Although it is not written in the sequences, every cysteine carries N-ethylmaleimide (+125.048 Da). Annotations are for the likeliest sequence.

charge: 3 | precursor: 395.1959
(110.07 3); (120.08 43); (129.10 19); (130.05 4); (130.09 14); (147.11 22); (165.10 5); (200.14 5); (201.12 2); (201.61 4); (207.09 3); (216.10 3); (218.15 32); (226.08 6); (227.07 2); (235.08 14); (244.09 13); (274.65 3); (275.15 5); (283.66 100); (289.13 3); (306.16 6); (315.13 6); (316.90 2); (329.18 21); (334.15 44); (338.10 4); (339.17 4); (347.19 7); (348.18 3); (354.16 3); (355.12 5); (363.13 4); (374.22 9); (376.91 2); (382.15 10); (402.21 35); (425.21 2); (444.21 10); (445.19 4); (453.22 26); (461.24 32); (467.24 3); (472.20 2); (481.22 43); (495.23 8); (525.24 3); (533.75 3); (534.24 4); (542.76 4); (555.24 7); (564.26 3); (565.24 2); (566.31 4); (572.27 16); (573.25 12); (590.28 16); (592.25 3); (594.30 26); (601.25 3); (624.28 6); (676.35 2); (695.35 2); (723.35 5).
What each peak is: imm. H (110.07); imm. F (120.08); y1-H2O (129.10); y1-NH3 (130.09); y1 (147.11); y2-H2O (200.14); y2-NH3 (201.12); internal-D[Dehydrated]H-CO (207.09); internal-EN-CO (216.10); y2 (218.15); internal-EN-H2O (226.08); internal-D[Dehydrated]H (235.08); internal-EN (244.09); a3 (306.16); internal-NEA (315.13); y3-H2O (329.18); b3 (334.15); y3 (347.19); internal-D[Dehydrated]HF (382.15); y4-NH3 (444.21); a4 (453.22); y4 (461.24); b4 (481.22); internal-D[Dehydrated]HFL (495.23); y9-H2O(2+) (533.75); y9-NH3(2+) (534.24); y9(2+) (542.76); a5 (566.31); y5-H2O (572.27); y5-NH3 (573.25); y5 (590.28); b5 (594.30); a6 (695.35); b6 (723.35)
Candidates:
1. VD[Dehydrated]HFLENEAK (85%)
Mods: dehydration on D2 | Formula: C53H78N14O17 | Monoisotopic mass: 1182.5669 Da | Precursor error: -0.9 ppm | Intensity explained: 67% | Residues whose order the peaks leave open: D2-H3

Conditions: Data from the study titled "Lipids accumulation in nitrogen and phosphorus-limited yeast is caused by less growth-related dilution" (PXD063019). Species listed for the study: Yarrowia lipolytica and Rhodotorula toruloides. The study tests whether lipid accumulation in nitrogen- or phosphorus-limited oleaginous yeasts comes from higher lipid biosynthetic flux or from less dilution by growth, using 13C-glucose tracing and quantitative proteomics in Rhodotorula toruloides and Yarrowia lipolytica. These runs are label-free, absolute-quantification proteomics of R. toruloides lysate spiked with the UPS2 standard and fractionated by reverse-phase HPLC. Enzyme: trypsin. MS/MS fragmentation: HCD.